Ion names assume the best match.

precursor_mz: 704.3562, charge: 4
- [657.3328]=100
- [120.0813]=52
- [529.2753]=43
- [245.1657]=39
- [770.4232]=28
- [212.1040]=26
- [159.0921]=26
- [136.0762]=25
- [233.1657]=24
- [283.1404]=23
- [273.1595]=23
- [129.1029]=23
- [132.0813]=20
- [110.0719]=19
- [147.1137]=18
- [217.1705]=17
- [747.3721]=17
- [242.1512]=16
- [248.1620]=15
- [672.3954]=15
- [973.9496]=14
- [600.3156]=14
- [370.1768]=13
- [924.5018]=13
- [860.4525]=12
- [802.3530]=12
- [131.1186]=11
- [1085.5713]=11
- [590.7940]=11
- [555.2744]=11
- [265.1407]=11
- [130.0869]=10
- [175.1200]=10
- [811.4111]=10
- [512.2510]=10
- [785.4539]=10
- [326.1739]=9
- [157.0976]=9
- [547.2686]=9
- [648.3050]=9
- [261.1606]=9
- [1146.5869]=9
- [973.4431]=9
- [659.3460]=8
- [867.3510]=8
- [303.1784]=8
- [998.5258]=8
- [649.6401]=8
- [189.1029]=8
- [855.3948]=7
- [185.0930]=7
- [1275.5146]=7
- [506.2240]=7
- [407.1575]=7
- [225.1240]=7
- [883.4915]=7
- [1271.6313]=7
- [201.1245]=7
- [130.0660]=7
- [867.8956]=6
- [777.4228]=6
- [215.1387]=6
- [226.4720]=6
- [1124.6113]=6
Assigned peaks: y_1+ +R = 175.12, y_3+ +GA = 303.18, y_5+ +PE = 529.28, y_5++ = 265.14, y_6+ +A = 600.32, y_7+ +G = 657.33, y_8+ +L = 770.42, y_9+ +L = 883.49, y_10+ +D = 998.53, y_11+ +S = 1085.57, y_12+ +W = 1271.63, b_2+ +LQ = 242.15, b_6+ = 648.31, b_7+ +V = 747.37, b_8+ +I = 860.45, y_5-NH3+ = 512.25, b_2-NH3+ = 225.12, internal DAGY = 407.16, immonium Y = 136.08, immonium W = 159.09
Leading candidate: LQDAGYVIVGNIGDQWSDLLGAPEGAR
Certainty: likely
Other candidates: LQDAGYVIVGNIGDQWSDILGAPEGAR - long shot
The I/L forms fit the peaks equally well.

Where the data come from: Peptides were produced with trypsin as the protease. MS2 fragmentation method: HCD.